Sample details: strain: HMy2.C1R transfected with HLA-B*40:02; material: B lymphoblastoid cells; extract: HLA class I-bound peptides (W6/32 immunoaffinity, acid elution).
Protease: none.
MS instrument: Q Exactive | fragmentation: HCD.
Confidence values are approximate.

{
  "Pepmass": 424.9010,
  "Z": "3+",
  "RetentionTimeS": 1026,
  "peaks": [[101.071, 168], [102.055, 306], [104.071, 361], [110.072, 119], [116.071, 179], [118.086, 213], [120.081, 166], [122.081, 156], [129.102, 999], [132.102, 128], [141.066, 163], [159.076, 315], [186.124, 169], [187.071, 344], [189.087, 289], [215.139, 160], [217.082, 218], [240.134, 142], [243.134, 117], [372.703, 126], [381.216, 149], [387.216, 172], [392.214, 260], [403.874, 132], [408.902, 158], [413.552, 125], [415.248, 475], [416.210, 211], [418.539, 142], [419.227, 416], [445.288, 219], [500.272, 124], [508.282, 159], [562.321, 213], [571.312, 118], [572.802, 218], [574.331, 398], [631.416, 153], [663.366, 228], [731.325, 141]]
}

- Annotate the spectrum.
  101.071 imm Q | 102.055 imm E | 240.134 b2-H2O | 387.216 y7++ | 419.227 p-NH3+++ | 445.288 y4 | 500.272 b4 | 508.282 y9++ | 571.312 b5 | 572.802 y10++ | 574.331 y5

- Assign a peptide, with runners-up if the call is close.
  KELEAQEARKA
Assignment confidence: 99%
Alternative assignments: none close